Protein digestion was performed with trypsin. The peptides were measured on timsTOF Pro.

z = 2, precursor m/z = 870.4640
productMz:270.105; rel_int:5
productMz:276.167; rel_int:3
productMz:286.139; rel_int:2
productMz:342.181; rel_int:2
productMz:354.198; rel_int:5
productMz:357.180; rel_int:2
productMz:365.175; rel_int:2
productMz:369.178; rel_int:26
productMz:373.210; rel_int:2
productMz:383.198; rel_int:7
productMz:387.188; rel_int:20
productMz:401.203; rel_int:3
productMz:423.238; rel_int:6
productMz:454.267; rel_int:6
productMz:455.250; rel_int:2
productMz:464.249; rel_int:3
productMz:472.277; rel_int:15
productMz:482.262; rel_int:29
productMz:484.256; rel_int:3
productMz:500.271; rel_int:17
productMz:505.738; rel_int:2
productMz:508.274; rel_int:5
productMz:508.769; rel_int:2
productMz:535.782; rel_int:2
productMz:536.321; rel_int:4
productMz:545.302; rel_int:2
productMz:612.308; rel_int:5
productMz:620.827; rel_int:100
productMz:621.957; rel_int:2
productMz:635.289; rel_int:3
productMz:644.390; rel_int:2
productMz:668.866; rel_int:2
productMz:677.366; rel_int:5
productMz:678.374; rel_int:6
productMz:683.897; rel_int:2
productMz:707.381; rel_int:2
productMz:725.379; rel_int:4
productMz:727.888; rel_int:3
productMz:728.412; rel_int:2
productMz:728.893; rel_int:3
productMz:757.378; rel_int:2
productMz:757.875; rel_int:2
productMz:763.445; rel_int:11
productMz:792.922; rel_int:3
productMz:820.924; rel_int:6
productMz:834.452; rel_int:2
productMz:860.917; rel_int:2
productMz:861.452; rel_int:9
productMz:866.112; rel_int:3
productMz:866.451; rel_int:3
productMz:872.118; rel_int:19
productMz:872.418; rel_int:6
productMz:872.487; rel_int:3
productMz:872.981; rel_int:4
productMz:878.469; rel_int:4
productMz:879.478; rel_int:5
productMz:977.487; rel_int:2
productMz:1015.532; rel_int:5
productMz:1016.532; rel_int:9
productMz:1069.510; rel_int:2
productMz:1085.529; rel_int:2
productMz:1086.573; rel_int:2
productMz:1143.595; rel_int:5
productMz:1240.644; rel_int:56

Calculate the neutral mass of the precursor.
1738.913 Da, where the mass equals 2 times (m/z − 1.00728).

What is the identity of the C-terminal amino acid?
Arginine, written R.

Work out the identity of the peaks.
276.167 -> y(2), 423.238 -> y(3), 536.321 -> y(4), 763.445 -> y(6), 878.469 -> y(7), 1015.532 -> y(8), 508.274 -> y(8)(2+), 1086.573 -> y(9), 1143.595 -> y(10), 1240.644 -> y(11), 620.827 -> y(11)(2+), 677.366 -> y(12)(2+), 727.888 -> y(13)(2+), 820.924 -> y(15)(2+), 286.139 -> b(3), 387.188 -> b(4), 500.271 -> b(5), 725.379 -> b(8), 612.308 -> y(11)-17(2+), 369.178 -> b(4)-18, 482.262 -> b(5)-18, 707.381 -> b(8)-18, 472.277 -> a(5), 861.452 -> parent-18(2+), 401.203 -> GETI internal

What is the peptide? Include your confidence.
VGETIPGAHDQVIFTR
Reliability: 99%

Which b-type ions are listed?
b3, b4, b5 and b8.

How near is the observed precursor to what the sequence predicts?
The m/z calculates to 870.4574, so the error is +7.6 ppm.

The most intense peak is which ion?
m/z 620.827 is identified as y(11)(2+), representing the last 11 residues (PGAHDQVIFTR), charge 2+.

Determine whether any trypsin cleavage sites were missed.
No missed cleavages.